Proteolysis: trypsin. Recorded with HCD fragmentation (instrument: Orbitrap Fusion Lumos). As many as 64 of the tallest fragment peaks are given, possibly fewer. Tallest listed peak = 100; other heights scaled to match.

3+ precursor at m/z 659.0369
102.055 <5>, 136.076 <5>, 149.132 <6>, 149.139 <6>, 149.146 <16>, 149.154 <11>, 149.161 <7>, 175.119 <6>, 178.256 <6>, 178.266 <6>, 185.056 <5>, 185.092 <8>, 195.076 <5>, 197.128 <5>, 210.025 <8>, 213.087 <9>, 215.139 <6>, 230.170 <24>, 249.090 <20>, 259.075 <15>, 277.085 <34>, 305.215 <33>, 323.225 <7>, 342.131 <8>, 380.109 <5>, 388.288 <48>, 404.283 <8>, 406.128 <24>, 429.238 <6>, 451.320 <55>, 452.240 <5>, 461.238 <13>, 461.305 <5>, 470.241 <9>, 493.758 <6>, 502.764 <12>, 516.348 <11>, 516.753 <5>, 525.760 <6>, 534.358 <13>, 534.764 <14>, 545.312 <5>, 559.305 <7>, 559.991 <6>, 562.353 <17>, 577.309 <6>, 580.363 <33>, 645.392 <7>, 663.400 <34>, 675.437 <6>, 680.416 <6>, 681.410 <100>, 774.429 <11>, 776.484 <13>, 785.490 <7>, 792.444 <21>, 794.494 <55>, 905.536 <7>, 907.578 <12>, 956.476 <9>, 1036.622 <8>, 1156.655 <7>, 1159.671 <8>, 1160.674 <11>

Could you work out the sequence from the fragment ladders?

The precursor has m/z 659.0369 and charge 3+, which gives a neutral mass of 1974.089 Da.

Start at 19.018 (water plus a proton) and follow the y series from the C-terminus:
y1 451.320: +432.302 = K(+304.21)
y2 580.363: +129.043 = E
y3 681.410: +101.047 = T
y4 794.494: +113.084 = L/I
y5 907.578: +113.084 = L/I
y6 1036.622: +129.044 = E
The gap from the last y ion to the whole peptide (MH+) is 938.47, which corresponds to an open gap

Beginning at a proton (1.007), read the b ions from the N-terminus:
b2 277.085: +276.078 = possibly E + M(+15.99) (order not shown)
b3 406.128: +129.043 = E

b 406.128 plus y 1036.622 differs from the neutral mass plus two protons by 533.35 = possibly K(+304.21) + T (order not shown)

Together the steps give <gap 276.078>E<gap 533.35>ELLTEK(tmtpro), with each open stretch written as its mass. Leu and Ile weigh the same, so both are written L.

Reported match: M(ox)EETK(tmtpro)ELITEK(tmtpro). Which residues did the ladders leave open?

M(ox)E weighs 276.078, for the gap of 276.078.
TK(tmtpro) weighs 533.350, for the gap of 533.35.
Peptide mass: 1974.084 Da (calculated).

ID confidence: 0.99
Peak identities: imm. E = 102.055, int IT-18 = 197.128, b2-64 = 213.087, int IT = 215.139, a2 = 249.090, b2-18 = 259.075, b2 = 277.085, whole tag = 305.215, b3-64 = 342.131, b3 = 406.128, y1 = 451.320, b5-18^2 = 461.238, b5^2 = 470.241, int TK(tmtpro)-18 = 516.348, b6-18^2 = 525.760, int TK(tmtpro) = 534.358, b6^2 = 534.764, y2-18 = 562.353, y2 = 580.363, y3-18 = 663.400, int K(tmtpro)EL = 675.437, y3 = 681.410, y4-18 = 776.484, y8^2 = 785.490, int EETK(tmtpro) = 792.444, y4 = 794.494, y5 = 907.578, y6 = 1036.622